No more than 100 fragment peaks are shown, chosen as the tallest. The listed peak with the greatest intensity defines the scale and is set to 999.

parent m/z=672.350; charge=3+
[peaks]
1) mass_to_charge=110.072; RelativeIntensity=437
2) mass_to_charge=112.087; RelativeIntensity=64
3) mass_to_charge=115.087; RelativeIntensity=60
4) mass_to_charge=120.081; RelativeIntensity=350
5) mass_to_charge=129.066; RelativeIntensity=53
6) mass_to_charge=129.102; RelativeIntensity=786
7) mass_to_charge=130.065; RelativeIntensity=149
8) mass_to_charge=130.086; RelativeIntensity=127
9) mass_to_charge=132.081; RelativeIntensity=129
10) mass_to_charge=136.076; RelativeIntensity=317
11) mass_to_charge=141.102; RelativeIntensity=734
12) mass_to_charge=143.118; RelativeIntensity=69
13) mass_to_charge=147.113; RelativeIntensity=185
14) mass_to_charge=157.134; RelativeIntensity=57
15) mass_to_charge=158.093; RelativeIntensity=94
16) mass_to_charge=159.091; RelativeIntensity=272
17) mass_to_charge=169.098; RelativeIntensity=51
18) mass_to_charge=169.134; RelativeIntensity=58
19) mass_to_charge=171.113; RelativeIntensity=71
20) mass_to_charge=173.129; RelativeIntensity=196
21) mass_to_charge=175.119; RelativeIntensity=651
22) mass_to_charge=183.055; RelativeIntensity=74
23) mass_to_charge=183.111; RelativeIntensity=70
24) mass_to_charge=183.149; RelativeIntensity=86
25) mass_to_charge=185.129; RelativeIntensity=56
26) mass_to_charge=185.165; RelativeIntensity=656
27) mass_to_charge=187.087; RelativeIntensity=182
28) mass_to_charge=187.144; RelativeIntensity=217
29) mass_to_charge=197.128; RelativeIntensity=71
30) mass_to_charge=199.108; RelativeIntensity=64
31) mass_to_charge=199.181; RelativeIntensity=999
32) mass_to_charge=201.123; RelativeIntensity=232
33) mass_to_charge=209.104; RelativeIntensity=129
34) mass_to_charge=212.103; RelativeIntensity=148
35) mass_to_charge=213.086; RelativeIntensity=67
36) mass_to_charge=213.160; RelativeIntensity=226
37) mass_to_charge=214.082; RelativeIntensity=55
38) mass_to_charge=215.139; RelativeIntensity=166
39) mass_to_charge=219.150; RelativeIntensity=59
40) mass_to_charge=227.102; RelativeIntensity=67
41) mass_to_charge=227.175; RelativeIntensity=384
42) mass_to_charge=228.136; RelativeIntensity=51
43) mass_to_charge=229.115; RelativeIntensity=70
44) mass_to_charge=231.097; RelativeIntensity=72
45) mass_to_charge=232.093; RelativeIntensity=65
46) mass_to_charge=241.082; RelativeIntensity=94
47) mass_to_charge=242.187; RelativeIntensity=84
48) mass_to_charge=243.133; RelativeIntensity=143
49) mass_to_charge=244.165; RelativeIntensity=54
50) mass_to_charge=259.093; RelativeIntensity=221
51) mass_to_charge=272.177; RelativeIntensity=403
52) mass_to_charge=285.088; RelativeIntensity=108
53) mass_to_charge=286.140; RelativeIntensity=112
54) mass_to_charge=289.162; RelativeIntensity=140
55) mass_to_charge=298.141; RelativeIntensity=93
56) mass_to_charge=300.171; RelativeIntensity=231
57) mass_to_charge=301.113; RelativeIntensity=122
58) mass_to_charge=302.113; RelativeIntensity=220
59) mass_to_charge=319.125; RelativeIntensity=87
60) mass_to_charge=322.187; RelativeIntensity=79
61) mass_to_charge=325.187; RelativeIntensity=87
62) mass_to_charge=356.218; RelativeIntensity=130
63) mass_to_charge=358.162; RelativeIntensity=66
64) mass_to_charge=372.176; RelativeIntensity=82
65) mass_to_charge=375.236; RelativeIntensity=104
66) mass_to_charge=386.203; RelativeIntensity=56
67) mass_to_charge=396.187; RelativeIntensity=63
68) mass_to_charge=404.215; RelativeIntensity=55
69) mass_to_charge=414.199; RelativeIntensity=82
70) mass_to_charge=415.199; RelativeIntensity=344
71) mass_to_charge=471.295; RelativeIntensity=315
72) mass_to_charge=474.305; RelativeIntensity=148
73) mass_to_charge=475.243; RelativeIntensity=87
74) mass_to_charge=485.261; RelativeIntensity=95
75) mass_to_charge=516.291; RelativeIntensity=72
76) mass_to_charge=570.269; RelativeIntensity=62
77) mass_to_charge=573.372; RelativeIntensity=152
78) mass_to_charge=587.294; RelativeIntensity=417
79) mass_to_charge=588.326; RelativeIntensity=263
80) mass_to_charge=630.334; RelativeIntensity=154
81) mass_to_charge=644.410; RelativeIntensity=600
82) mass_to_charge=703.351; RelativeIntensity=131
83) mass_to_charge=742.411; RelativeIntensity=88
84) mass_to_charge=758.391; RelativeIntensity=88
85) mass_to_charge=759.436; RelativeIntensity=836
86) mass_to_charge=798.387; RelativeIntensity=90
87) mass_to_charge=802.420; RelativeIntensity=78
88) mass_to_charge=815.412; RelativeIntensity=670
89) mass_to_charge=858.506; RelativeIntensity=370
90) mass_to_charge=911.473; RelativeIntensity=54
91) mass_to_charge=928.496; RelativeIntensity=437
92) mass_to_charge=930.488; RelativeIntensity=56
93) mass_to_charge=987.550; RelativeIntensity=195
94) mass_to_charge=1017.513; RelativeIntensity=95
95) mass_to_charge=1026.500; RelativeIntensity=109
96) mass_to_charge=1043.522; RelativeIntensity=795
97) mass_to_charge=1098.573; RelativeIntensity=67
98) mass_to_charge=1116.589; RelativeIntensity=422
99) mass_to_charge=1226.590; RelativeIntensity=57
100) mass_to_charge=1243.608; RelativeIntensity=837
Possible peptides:
1) VLSSGSLKPESQVDIWNR - 90%
Mods: none
Calculated monoisotopic mass: 2014.0484 Da
Bond coverage: 10 of 17
Observed mass: 2014.028 Da
Order not shown by the fragments: V1-L2, S3-K8, P9-E10
Peak labels: {"y10": 1243.61, "a2": 185.17, "y1": 175.12, "imm(W)": 159.09, "y4": 588.33, "b2": 213.16, "y2": 289.16, "y5": 703.35, "y8": 1017.51, "y1-17": 158.09, "y3": 475.24, "y6": 802.42, "imm(R-17)": 112.09, "y10-17": 1226.59, "y7": 930.49}

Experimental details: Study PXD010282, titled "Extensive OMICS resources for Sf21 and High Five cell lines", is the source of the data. Species in the dataset: Spodoptera frugiperda and Trichoplusia ni. Proteins were cut into peptides with trypsin. Fragments with a clear isotope pattern were recalculated as singly charged ions.